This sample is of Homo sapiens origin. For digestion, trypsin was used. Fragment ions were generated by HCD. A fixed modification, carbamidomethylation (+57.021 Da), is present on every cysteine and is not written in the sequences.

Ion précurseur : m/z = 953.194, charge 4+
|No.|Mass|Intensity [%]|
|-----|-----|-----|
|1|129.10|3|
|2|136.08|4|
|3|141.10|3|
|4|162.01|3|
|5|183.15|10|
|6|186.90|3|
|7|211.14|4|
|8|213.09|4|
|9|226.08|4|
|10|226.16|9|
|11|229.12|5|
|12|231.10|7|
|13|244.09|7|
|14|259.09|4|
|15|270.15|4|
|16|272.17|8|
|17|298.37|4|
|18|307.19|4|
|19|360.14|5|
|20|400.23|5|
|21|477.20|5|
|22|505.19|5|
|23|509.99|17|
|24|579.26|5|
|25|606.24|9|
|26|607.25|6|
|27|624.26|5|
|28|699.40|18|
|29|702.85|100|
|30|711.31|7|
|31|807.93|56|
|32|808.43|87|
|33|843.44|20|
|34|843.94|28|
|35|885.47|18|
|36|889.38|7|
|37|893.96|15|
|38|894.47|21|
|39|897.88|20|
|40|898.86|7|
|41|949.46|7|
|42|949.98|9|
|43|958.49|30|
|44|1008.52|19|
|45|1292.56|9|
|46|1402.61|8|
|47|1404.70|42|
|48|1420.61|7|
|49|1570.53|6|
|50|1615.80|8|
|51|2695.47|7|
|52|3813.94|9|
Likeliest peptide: EETYTPKPETDEMNEVETAPIPEENHVWLQPR selected as M+1
Conf.: 55%
Next best: EETYTPKPETDEMN[Deamidated]EVETAPIPEENHVWLQPR (confidence 35%)
Deamidation and a 13C precursor both add about 1 Da.
From protein: Cysteine-rich secretory protein LCCL domain-containing 2 (CRISPLD2, Q9H0B8); Protein's organism: Homo sapiens
Peaks accounted for, taking the likeliest candidate: {"y11²⁺": 702.85, "y13²⁺ 13C": 808.43, "y13²⁺": 807.93, "y11": 1404.70, "y16²⁺": 958.49, "y14²⁺ 13C": 843.94, "y15²⁺ 13C": 894.47, "b15²⁺": 897.88, "y14²⁺": 843.44, "y5": 699.40, "y15²⁺": 893.96, "PI-CO internal": 183.15, "y16-NH3²⁺": 949.98, "b5-H2O": 606.24, "PK internal": 226.16, "y2": 272.17, "b12-H2O": 1402.61, "b12": 1420.61, "a2": 231.10, "NE internal": 244.09, "PEENH internal": 607.25, "b3": 360.14, "b5": 624.26, "y3": 400.23, "b4-H2O": 505.19, "EV internal": 229.12, "TAP internal": 270.15, "immonium Y": 136.08, "b2": 259.09, "PI internal": 211.14, "NE-H2O internal": 226.08}